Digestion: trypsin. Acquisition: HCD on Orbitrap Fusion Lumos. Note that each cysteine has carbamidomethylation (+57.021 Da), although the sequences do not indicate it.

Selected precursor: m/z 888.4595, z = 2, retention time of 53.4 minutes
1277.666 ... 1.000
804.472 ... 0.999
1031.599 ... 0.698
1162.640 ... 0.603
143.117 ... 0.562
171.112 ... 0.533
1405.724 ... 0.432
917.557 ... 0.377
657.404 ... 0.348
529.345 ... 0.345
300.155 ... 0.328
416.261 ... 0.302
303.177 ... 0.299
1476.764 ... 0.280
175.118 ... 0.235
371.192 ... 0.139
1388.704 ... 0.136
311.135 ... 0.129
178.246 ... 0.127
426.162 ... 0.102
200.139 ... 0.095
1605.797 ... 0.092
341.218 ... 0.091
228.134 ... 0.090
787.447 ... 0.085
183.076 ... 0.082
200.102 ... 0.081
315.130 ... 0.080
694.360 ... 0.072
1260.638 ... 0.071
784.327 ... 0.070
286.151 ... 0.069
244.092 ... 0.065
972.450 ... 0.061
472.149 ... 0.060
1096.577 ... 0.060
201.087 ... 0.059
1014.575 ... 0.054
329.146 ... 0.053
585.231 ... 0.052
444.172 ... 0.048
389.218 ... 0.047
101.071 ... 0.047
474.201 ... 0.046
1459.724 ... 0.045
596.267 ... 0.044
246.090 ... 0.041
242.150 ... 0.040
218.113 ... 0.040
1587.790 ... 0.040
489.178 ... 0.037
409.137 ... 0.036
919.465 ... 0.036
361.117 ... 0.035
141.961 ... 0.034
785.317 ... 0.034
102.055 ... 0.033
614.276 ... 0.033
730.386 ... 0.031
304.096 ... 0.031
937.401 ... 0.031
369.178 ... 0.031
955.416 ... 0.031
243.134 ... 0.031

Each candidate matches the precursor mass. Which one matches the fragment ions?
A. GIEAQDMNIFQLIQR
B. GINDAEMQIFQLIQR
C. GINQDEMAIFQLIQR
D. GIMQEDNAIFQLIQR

The answer is GIEAQDMNIFQLIQR, option A.

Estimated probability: 0.99
Fragment ions: 175.12 y1 +R, 303.18 y2 +Q, 416.26 y3 +I, 529.35 y4 +L, 657.40 y5 +Q, 804.47 y6 +F, 917.56 y7 +I, 1031.60 y8 +N, 1162.64 y9 +M, 1277.67 y10 +D, 1405.72 y11 +Q, 1476.76 y12 +A, 1605.80 y13 +E, 171.11 b2 +GI, 300.16 b3 +E, 371.19 b4 +A, 614.28 b6 +QD, 972.45 b9 +MNI, 286.15 y2-NH3, 787.45 y6-NH3, 1014.58 y8-NH3, 1260.64 y10-NH3, 1388.70 y11-NH3, 694.36 y11-H2O 2+, 1459.72 y12-NH3, 1587.79 y13-H2O, 596.27 b6-H2O, 955.42 b9-NH3, 143.12 a2, 183.08 int EA-H2O, 200.10 int AQ, 200.14 int NI-CO, 201.09 int EA, 228.13 int NI, 242.15 int QL, 243.13 int IE, 244.09 int QD, 246.09 int MN, 311.14 int EAQ-H2O, 315.13 int AQD, 329.15 int EAQ, 361.12 int DMN, 389.22 int IFQ, 444.17 int EAQD, 474.20 int DMNI, 489.18 int QDMN, 101.07 immonium Q, 102.06 immonium E